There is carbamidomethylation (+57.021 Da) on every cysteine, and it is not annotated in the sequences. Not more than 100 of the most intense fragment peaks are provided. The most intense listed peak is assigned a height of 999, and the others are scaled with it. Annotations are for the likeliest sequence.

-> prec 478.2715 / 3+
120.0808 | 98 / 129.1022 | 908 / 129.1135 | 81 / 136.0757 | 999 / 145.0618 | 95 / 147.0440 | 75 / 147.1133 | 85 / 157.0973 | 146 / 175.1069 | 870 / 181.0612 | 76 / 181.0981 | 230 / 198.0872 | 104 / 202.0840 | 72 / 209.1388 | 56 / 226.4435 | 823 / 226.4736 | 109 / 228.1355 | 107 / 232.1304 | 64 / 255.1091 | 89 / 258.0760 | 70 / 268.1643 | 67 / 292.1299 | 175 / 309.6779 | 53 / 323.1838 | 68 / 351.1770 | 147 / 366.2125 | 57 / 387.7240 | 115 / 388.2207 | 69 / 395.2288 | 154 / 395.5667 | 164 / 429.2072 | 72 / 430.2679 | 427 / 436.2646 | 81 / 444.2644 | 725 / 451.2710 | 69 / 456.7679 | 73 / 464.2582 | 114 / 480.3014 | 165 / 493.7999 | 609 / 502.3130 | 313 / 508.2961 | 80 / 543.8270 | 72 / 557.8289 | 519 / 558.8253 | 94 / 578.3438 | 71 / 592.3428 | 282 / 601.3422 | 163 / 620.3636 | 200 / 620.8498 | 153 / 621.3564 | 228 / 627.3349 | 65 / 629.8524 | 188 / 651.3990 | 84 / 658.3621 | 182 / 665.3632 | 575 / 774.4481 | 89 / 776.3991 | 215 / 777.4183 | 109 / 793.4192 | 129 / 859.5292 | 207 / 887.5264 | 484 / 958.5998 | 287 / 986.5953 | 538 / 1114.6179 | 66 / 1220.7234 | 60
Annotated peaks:
y2 +GV 175.1069
y3 +G 232.1304
b2 +VG 157.0973
b4 +GH 351.1770
b5 +L 464.2582
b6 +R 620.3636
b8 +PG 774.4481
b8(2+) 387.7240
b9 +I 887.5264
b9(2+) 444.2644
b10 +V 986.5953
b10(2+) 493.7999
b11(2+) +Q 557.8289
b12(2+) +S 601.3422
b13(2+) +G 629.8524
b14(2+) +G 658.3621
y5-18 429.2072
b12-18(2+) 592.3428
b13-18(2+) 620.8498
a2 129.1022
a4 323.1838
a5 436.2646
a9 859.5292
a10 958.5998
int. SG 145.0618
int. SGG 202.0840
int. VQ 228.1355
int. PGI 268.1643
R immonium 129.1135
b13-18(2+) iso1 621.3564
Top hit: VGGHLRPGIVQSGGV
Probability correct: 99%
Mods: none | Elemental formula: C62H105N21O18 | Precursor mass error: -1.4 ppm | Bond coverage: 11 of 14 | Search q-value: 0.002 | Protein: Basement membrane-specific heparan sulfate proteoglycan core protein (HSPG2, P98160) | Position in protein: 3525-3539 | Protein's organism: Homo sapiens | Neutral mass: 1431.793 Da | Residues the ladder does not order: V1-G2, G3-H4, P7-G8

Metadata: Sample source (organism): Homo sapiens. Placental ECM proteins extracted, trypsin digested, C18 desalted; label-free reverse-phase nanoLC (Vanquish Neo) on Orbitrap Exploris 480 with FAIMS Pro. The digesting enzyme was trypsin. Instrument used: Orbitrap Exploris 480.